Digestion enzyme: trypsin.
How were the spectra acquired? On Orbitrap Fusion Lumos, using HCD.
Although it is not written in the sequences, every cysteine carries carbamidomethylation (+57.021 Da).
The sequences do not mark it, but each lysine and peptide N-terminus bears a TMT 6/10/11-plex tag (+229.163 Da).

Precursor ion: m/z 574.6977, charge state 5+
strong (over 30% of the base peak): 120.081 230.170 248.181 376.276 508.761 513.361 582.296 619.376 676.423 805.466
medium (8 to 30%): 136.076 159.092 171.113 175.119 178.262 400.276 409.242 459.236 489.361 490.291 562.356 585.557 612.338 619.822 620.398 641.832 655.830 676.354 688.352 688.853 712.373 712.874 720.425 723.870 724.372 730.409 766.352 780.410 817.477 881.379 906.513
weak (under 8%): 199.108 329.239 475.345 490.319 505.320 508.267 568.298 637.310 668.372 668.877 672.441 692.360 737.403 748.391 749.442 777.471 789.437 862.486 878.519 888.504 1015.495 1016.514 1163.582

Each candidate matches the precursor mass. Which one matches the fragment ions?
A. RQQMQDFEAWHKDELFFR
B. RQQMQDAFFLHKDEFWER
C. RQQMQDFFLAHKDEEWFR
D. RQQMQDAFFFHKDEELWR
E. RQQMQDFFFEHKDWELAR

Pick C, RQQMQDFFLAHKDEEWFR. b and y ions matched to peaks: 6 for A, 9 for B, 16 for C, 3 for D and 7 for E.

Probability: 99%
Ions assigned: 120.081 imm(F); 159.092 imm(W); 175.119 y1; 230.170 intact tag; 459.236 y8^3; 508.267 y3; 508.761 b6^2; 582.296 b7^2; 619.822 y7^2; 637.310 y4; 655.830 b8^2; 688.352 y8^2; 688.853 y8^2 M+1; 712.373 b9^2; 712.874 b9^2 M+1; 723.870 y9^2; 724.372 y9^2 M+1; 766.352 y5; 780.410 y10^2; 881.379 y6; 1016.514 b6; 1163.582 b7